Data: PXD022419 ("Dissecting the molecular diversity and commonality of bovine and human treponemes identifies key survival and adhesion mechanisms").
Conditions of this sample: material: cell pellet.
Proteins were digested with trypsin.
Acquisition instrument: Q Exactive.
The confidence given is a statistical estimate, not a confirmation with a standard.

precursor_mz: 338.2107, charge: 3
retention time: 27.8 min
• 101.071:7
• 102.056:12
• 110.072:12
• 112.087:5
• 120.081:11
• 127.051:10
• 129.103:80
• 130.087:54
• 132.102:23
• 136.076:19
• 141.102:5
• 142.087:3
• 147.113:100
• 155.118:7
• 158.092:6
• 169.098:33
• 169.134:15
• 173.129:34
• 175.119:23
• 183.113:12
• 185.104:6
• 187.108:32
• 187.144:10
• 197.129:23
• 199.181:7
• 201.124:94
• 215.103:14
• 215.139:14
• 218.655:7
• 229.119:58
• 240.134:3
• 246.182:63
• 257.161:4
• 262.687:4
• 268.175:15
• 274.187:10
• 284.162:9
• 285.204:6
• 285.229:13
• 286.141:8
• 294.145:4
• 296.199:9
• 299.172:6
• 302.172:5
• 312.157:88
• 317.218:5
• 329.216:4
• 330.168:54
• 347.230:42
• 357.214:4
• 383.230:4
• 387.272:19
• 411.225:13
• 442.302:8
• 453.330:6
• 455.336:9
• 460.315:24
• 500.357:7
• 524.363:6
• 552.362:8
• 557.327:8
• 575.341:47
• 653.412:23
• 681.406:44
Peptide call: none found